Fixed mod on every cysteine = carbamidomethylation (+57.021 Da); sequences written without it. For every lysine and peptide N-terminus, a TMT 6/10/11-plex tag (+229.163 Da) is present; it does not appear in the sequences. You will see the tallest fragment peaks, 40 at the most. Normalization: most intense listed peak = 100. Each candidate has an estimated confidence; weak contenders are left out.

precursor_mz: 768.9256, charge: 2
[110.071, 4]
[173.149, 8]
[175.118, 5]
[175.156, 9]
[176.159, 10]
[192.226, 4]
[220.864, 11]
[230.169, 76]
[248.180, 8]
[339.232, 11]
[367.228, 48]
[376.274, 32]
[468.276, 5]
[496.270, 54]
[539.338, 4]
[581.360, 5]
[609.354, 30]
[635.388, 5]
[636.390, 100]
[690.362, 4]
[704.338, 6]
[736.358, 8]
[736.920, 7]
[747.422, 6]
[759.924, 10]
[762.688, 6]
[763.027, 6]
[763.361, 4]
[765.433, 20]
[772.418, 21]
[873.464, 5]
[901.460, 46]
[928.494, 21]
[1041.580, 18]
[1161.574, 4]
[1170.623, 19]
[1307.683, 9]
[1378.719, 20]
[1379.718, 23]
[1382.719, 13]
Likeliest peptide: HELYEPYK (confidence 0.99)
Chemical formula: C67[13C]8H111N13[15N]2O19 | Monoisotopic mass: 1535.8390 Da | Precursor error: -1.5 ppm | Intensity explained: 76% | Bonds covered: 7 of 7
Annotated peaks: {"immonium H": 110.071, "intact tag": 230.169, "a1": 339.232, "b1": 367.228, "y1": 376.274, "a2": 468.276, "b2": 496.270, "y2": 539.338, "a3": 581.360, "b3": 609.354, "y3": 636.390, "y4-H2O": 747.422, "parent-H2O^2": 759.924, "y4": 765.433, "b4": 772.418, "a5": 873.464, "b5": 901.460, "y5": 928.494, "y6": 1041.580, "b7": 1161.574, "y7": 1170.623}

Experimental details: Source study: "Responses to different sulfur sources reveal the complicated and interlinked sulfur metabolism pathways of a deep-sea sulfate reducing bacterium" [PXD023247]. The sample was sourced from Oceanidesulfovibrio marinus. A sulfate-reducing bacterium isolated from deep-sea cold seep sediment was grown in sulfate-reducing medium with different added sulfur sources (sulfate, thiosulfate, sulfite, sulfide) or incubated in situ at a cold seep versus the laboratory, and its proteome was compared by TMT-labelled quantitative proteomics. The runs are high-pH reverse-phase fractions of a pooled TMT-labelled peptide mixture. The sample: run type: fraction series; strain: CS1; material: cells. Proteins were cut into peptides with trypsin. Acquisition: HCD on Q Exactive Plus.